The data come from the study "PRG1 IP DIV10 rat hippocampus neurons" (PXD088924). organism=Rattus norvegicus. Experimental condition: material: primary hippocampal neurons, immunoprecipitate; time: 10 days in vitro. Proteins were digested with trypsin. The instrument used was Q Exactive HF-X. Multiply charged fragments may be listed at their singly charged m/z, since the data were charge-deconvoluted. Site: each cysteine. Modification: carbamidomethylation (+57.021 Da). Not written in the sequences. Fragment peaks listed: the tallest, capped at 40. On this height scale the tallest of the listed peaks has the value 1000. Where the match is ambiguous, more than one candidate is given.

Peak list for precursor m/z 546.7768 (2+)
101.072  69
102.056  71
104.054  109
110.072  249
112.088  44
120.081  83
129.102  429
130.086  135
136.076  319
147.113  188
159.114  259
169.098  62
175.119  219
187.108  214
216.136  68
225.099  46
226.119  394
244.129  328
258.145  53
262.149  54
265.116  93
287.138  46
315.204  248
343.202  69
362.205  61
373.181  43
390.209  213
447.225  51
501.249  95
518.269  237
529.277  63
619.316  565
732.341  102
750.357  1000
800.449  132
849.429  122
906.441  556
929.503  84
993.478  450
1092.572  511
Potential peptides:
  VSGVMTQGASR (confidence 0.99)
Modified residues: none
Calculated mass: 1091.5393 Da
Bonds covered: 9 of 10
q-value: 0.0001
Protein match: Lactadherin (Mfge8, P70490)
Organism: Rattus norvegicus
Observed mass: 1091.539 Da
Stretches of unproven order: G8-A9
Ion assignments:
| m/z | ion |
|---|---|
| 175.119 | y1+ |
| 262.149 | y2+ |
| 390.209 | y4+ |
| 518.269 | y5+ |
| 619.316 | y6+ |
| 750.357 | y7+ |
| 849.429 | y8+ |
| 906.441 | y9+ |
| 993.478 | y10+ |
| 187.108 | b2+ |
| 244.129 | b3+ |
| 373.181 | y4-NH3+ |
| 732.341 | y7-H2O+ |
| 169.098 | b2-H2O+ |
| 226.119 | b3-H2O+ |
| 159.114 | a2+ |
| 216.136 | a3+ |
| 101.072 | Imm-Q |
| 104.054 | Imm-M |
| 112.088 | Imm-R-NH3 |